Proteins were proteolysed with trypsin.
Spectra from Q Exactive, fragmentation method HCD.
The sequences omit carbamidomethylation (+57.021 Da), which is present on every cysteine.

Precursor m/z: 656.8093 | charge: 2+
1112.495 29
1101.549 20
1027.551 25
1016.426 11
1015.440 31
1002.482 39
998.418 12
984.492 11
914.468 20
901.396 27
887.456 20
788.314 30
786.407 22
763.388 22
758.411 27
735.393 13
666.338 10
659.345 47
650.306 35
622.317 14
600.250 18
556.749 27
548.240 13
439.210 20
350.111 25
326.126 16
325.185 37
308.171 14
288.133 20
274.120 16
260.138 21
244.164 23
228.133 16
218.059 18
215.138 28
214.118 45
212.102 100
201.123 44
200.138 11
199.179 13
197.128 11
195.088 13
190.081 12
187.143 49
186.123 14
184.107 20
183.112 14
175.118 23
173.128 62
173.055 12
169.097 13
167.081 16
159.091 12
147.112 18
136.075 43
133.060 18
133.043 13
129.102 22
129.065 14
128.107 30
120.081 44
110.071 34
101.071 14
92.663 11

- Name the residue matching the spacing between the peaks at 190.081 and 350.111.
  Here the gap is 160.030, a match for cysteine (C) with carbamidomethylation with its residue mass of 160.031.

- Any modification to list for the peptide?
  Nope.

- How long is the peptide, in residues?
  12 residues long.

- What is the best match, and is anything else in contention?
  VTPNLMGHLCGN
ID confidence: 0.99
Alternatives: -

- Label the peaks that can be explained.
  110.07 (Imm-H), 133.04 (Imm-C(cam)), 133.06 (y_1), 173.06 (y_2-NH3), 173.13 (a_2), 183.11 (b_2-H2O), 190.08 (y_2), 201.12 (b_2), 308.17 (int(GHL)), 325.19 (int(PNL)), 326.13 (int(MGH)), 350.11 (y_3), 439.21 (int(LMGH)), 548.24 (y_10-NH3²⁺), 556.75 (y_10²⁺), 600.25 (y_5), 650.31 (int(PNLMGH)), 788.31 (y_7), 901.40 (y_8), 998.42 (y_9-NH3), 1015.44 (y_9), 1112.50 (y_10)